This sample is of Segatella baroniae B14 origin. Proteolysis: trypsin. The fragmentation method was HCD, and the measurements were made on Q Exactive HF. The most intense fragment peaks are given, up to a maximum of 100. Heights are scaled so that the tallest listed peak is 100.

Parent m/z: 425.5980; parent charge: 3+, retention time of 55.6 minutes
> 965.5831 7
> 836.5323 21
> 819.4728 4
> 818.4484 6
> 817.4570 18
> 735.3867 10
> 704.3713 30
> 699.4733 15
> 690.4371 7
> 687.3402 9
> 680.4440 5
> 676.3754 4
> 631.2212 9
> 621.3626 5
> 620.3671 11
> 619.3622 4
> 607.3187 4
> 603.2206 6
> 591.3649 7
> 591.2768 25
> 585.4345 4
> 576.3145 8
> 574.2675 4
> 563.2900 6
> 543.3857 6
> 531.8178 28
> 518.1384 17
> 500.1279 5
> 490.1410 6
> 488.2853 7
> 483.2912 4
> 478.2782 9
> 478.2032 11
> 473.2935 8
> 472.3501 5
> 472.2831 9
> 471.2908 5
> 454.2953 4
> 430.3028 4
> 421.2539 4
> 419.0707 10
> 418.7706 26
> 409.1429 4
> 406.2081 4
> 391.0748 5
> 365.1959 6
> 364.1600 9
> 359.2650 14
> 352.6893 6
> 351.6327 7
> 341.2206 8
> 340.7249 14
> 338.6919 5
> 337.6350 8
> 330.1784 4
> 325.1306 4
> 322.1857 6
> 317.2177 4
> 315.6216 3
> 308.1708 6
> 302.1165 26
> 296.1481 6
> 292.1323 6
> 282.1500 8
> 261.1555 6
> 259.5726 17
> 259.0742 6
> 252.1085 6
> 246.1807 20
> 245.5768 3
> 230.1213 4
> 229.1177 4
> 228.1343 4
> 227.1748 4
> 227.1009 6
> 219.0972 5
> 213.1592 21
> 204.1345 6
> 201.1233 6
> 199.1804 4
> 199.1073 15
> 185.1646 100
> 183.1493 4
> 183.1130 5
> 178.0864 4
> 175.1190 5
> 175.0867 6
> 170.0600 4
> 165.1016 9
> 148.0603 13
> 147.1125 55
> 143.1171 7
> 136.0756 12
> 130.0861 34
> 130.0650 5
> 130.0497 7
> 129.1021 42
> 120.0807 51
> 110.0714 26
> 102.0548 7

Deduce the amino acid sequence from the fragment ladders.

A neutral mass of 1273.772 Da follows from the precursor at m/z 425.5980 with charge 3+.

Series: y; read from: C-terminus; start: water plus a proton (19.018):
y1 147.1125: +128.0947 = K
y2 246.1807: +99.0682 = V
y3 359.2650: +113.0843 = L/I
y4 472.3501: +113.0851 = L/I
y5 585.4345: +113.0844 = L/I
y6 699.4733: +114.0388 = N
y7 836.5323: +137.0590 = H
y8 965.5831: +129.0508 = E
Subtracting the last y ion from MH+: 309.20 = an unread stretch

b series, N-terminal end first, starting from the mass of a proton (1.007):
b2 213.1592: +212.1519 = tentatively L/I + V, order unknown
b(n) 576.3145: +363.1553 = an unread stretch

b 213.1592 plus y 965.5831 differs from the neutral mass plus two protons by 97.04 = P

Reading, N- to C-terminus: {212.1519}PEHNLLLVK (unresolved stretches are given as masses). L is written for L/I.

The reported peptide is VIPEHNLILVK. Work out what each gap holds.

VI weighs 212.152, for the gap of 212.1519.
Peptide mass: 1273.776 Da (calculated).

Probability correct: 0.99
Ion assignments:
m/z 147.1125: y(1)
m/z 246.1807: y(2)
m/z 359.2650: y(3)
m/z 472.3501: y(4)
m/z 585.4345: y(5)
m/z 699.4733: y(6)
m/z 836.5323: y(7)
m/z 418.7706: y(7)++
m/z 965.5831: y(8)
m/z 483.2912: y(8)++
m/z 531.8178: y(9)++
m/z 213.1592: b(2)
m/z 576.3145: b(5)
m/z 129.1021: y(1)-H2O
m/z 130.0861: y(1)-NH3
m/z 185.1646: a(2)
m/z 341.2206: internal-NLI
m/z 364.1600: internal-PEH
m/z 478.2032: internal-PEHN
m/z 478.2782: internal-HNLI
m/z 704.3713: internal-PEHNLI
m/z 102.0548: Imm-E
m/z 110.0714: Imm-H
Likely interfering peptide: GLHLIGLK, charge 2, m/z 425.78; its peaks: b(3) 308.1708, y(3) 317.2177, b(4) 421.2539, y(4) 430.3028, y(5) 543.3857, y(6) 680.4440